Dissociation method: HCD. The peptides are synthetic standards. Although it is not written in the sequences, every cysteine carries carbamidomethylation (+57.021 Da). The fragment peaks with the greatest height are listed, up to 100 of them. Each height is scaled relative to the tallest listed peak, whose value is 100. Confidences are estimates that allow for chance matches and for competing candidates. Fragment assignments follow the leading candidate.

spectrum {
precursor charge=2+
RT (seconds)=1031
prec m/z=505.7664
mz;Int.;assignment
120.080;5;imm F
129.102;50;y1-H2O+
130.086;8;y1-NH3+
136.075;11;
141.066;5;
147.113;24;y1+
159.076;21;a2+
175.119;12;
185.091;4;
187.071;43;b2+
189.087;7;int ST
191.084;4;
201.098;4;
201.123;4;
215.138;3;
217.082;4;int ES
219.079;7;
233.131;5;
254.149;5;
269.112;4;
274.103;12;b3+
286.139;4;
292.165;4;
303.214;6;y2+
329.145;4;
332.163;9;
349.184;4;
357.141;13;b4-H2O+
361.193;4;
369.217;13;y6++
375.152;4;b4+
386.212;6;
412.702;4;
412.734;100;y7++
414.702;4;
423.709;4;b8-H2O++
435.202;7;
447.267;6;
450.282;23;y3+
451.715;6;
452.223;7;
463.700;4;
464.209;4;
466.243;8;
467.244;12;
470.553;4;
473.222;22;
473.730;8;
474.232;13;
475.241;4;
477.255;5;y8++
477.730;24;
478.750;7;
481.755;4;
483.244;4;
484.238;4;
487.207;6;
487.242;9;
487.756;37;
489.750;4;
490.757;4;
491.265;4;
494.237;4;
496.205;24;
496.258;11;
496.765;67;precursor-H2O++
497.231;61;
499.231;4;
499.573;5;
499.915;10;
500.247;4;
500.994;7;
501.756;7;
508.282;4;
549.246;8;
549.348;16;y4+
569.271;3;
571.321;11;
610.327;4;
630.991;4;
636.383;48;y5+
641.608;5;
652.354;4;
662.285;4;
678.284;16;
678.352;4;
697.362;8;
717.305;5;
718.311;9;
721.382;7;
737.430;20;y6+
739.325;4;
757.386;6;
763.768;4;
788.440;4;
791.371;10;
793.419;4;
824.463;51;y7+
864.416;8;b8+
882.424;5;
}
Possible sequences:
1. GESTSVFRK: high, 99%
Molecular formula: C43H71N13O15; Monoisotopic mass: 1009.5193 Da; Precursor error: -1.0 ppm; Bond coverage: 8 of 8; Stretches of unproven order: none